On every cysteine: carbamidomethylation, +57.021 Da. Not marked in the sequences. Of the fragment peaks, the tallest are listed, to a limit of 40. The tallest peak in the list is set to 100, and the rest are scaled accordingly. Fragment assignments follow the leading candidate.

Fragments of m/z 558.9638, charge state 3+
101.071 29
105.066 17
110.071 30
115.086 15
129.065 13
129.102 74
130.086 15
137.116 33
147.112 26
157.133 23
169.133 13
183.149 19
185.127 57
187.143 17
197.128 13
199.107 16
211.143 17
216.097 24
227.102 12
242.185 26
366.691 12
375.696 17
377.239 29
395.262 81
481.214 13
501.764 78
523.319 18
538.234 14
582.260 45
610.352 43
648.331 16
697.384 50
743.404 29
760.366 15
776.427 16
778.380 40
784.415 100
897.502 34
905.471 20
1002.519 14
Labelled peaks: 185.127 (y1); 395.262 (y3); 523.319 (y4); 610.352 (y5); 697.384 (y6); 784.415 (y7); 897.502 (y8); 216.097 (b2); 481.214 (b4); 582.260 (b5); 778.380 (b7); 760.366 (b7-H2O); 169.133 (internal PV-CO); 183.149 (internal PL-CO); 197.128 (internal PV); 199.107 (internal TP); 211.143 (internal PL); 101.071 (imm. Q); 110.071 (imm. H)
Top hit: SQQHTPVLSSSQPLR[+10.0083] - confident
Monoisotopic mass: 1673.8725 Da
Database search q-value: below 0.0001
Protein: TATA box-binding protein-associated factor RNA polymerase I subunit C (TAF1C, Q15572)
Taxon: Homo sapiens
Neutral mass: 1673.870 Da
Order not fixed by the main ion series: S1-Q2, Q3-H4, P6-V7, P13-L14

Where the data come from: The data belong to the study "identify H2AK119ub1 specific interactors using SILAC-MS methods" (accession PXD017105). Derived from Homo sapiens. SILAC-labelled 293T nuclear extract; pull-down with biotinylated H2A or H2AK119ub1 mononucleosomes on streptavidin beads; light and heavy eluates combined, in-gel digested; nano-LC-MS/MS on Easy nLC 1000 with Q Exactive. Sample details: strain: HEK293T; material: nuclear extract pull-down; extract: mononucleosome pull-down, in-gel digest; bait: H2AK119ub1 mononucleosome and unmodified H2A mononucleosome mixed. Protease used: trypsin. These are HCD spectra acquired on Q Exactive.